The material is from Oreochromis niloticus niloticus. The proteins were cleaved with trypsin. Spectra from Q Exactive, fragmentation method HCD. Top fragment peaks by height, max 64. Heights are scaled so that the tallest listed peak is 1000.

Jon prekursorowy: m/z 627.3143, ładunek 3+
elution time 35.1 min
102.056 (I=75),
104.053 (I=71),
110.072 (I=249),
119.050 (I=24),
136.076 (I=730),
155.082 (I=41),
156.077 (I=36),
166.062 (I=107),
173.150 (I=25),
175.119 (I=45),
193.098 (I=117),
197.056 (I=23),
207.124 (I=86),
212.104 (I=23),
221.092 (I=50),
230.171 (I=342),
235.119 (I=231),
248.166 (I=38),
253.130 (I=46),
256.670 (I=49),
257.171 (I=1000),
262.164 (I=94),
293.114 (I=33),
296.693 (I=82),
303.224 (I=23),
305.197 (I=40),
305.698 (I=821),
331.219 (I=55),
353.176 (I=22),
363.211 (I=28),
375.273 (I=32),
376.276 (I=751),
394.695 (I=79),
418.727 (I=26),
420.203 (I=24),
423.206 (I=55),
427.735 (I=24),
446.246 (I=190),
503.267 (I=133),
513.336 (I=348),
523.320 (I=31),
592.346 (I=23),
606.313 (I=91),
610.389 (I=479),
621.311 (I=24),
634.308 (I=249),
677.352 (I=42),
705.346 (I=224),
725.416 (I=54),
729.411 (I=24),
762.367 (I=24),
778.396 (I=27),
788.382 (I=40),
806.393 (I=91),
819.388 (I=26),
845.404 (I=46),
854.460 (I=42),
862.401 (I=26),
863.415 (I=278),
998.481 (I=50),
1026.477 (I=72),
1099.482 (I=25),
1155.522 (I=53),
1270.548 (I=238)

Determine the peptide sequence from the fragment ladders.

Precursor record: m/z 627.3143 | charge 3+ | neutral mass 1878.921 Da.

From a start of water plus a proton (19.018), the y ions read from the C-terminal end:
y1 376.276: +357.258 = K(+229.16)
y2 513.336: +137.060 = H
y3 610.389: +97.053 = P
y4 725.416: +115.027 = D
y5 854.460: +129.044 = E
Delta (MH+ - last y): 1025.47 = an unresolved gap

Starting from a proton (1.007), the b series reads from the N-terminus:
b1 331.219: +330.212 = T with the terminal +229.16
b2 446.246: +115.027 = D
b3 503.267: +57.021 = G
b4 634.308: +131.041 = M
b5 705.346: +71.038 = A
b6 806.393: +101.047 = T
b7 863.415: +57.022 = G
b8 1026.477: +163.062 = Y
b9 1155.522: +129.045 = E
b10 1270.548: +115.026 = D
Subtract the last b ion from the whole peptide (MH+, less water): 591.37 = an unresolved gap

Sequence matched: [+229.1629]-TDGMATGYEDPHK[+229.1629] (theoretical mass 1878.919 Da).

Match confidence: 99%
Identified fragments: 102.056 is imm(E), 104.053 is imm(M), 110.072 is imm(H), 136.076 is imm(Y), 193.098 is internal GY-CO, 207.124 is internal PH-CO, 221.092 is internal GY, 230.171 is intact tag, 235.119 is internal PH, 257.171 is y2++, 293.114 is internal YE, 303.224 is a1, 305.698 is y3++, 331.219 is b1, 363.211 is y4++, 376.276 is y1, 418.727 is y5-H2O++, 427.735 is y5++, 446.246 is b2, 503.267 is b3, 513.336 is y2, 606.313 is a4, 610.389 is y3, 621.311 is precursor-H2O+++, 634.308 is b4, 677.352 is a5, 705.346 is b5, 725.416 is y4, 778.396 is a6, 788.382 is b6-H2O, 806.393 is b6, 845.404 is b7-H2O, 854.460 is y5, 863.415 is b7, 998.481 is a8, 1026.477 is b8, 1155.522 is b9, 1270.548 is b10